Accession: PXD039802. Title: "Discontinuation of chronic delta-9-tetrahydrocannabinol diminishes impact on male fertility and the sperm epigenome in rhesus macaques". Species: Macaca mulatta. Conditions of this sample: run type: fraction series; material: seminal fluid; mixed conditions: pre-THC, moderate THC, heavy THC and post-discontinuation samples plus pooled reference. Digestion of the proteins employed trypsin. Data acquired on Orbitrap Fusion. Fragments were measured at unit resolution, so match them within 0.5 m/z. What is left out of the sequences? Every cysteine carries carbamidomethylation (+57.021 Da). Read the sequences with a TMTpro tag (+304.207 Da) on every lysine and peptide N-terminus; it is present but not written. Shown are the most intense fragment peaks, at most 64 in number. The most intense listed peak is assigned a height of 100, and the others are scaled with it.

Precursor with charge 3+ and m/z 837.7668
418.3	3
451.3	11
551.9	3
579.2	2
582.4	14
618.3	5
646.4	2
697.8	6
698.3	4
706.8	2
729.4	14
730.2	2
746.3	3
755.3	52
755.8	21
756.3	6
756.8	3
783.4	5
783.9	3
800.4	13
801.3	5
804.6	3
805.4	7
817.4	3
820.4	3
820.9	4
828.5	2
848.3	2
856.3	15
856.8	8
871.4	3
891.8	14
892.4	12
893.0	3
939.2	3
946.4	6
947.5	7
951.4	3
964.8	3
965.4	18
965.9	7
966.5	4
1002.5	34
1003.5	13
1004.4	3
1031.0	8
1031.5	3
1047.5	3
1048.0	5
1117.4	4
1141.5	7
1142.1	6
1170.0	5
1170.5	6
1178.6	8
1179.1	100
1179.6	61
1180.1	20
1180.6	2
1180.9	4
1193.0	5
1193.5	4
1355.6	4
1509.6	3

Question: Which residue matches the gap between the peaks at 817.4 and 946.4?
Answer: Here the gap is 129.0, a match for glutamate (E) with its residue mass of 129.0.

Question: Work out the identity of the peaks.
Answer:
b10++ 755.3
y6+ 1002.5
b14++ 965.4
b12++ 856.3
y2+ 582.4
b13++ 891.8
y3+ 729.4
y6+ iso1 1003.5
y4+ 800.4
y1+ 451.3
b15++ 1031.0
y13++ 947.5
b9++ 697.8
b6+ 946.4
b3+ 618.3
y4+ iso1 801.3
b11++ 820.9
y7+ 1117.4
y15++ 1047.5
y5+ 871.4
b10+ 1509.6
b7++ 551.9
b5+ 817.4
b1+ 418.3

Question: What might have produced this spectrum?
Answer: LAEQAERYEDMAAFMK (firm, 99%)

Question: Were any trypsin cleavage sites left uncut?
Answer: The number of missed sites is 1: after R7.

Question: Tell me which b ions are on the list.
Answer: b1, b3, b5, b6, b7, b9, b10, b11, b12, b13, b14 and b15.

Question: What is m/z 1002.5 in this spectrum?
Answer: At m/z 1002.5: y6+, corresponding to the last 6 residues (MAAFMK), charge 1+.